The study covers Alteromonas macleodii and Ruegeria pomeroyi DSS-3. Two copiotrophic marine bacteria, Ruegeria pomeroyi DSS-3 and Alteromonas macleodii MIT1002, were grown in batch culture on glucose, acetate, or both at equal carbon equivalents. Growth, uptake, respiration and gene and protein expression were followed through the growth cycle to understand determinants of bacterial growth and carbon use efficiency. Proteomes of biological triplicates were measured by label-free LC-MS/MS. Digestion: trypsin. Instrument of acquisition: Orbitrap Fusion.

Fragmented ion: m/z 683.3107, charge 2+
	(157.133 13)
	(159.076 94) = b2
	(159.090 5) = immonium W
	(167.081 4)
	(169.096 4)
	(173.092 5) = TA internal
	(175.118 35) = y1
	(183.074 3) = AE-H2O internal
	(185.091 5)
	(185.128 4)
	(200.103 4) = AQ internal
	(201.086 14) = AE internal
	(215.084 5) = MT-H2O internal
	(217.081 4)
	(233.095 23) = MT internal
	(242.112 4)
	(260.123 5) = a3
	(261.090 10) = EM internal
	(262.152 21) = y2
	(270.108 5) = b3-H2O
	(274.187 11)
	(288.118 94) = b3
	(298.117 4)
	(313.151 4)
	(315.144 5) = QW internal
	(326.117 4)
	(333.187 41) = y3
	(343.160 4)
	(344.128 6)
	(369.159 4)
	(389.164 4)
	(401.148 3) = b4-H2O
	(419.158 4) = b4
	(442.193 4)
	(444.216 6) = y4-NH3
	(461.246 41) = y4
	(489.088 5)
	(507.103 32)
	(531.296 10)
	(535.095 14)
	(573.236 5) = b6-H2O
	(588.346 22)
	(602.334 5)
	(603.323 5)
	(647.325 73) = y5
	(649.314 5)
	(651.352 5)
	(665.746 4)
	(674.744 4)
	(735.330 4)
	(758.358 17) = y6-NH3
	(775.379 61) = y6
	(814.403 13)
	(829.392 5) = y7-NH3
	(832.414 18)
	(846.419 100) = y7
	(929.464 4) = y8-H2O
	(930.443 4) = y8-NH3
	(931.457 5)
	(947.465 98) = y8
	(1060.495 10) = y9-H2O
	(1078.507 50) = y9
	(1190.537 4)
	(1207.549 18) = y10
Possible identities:
* SAEMTAQWQASR (prob. 0.99)
Mods: none; Theoretical neutral mass: 1364.6143 Da; Share of listed intensity explained: 79%; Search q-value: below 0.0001; Source protein: Chaperone protein ClpB (clpB, Q5LND5); Residues: 455-466; Order not fixed by the main ion series: S1-A2